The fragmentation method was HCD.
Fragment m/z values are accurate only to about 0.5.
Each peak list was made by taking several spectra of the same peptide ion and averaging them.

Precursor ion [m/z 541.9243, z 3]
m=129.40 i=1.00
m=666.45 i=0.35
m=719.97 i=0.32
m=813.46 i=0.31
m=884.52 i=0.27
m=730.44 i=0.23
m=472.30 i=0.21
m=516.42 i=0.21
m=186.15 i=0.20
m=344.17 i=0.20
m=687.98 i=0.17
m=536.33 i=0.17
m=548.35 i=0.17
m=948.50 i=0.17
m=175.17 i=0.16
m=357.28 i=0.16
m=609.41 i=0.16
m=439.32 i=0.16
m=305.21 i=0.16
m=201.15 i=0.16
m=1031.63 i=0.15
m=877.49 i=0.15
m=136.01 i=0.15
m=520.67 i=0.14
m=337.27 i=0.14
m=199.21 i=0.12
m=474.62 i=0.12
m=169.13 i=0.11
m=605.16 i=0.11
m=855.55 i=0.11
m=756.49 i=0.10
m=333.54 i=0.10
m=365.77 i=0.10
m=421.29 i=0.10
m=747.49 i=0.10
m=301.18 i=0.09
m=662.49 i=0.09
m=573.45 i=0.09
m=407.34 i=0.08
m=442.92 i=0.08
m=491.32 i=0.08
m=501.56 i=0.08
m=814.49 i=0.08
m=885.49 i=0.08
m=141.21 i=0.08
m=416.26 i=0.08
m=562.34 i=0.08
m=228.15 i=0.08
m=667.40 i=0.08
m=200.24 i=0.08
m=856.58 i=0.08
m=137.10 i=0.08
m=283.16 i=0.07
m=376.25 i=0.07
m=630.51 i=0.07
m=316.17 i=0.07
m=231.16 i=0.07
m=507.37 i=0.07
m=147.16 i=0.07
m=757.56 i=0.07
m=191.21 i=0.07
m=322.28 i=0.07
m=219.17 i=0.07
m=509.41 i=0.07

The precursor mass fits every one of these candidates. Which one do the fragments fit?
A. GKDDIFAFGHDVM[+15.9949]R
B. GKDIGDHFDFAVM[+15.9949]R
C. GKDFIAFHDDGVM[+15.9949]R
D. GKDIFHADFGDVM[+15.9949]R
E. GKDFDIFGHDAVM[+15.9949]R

The answer is A. b and y ions matched in the spectrum: 19 for A, 7 for B, 10 for C, 13 for D and 10 for E.

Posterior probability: 99%
Fragment ions: 719.97 is y12 2+, 730.44 is y6, 186.15 is b2, 536.33 is y4, 548.35 is y9 2+, 948.50 is y8, 175.17 is y1, 305.21 is y2-NH3, 877.49 is y7, 337.27 is y5 2+, 169.13 is b2-NH3, 605.16 is y10 2+, 421.29 is y3, 747.49 is b7, 301.18 is b3, 662.49 is y11 2+, 416.26 is b4, 283.16 is b3-H2O, 322.28 is y2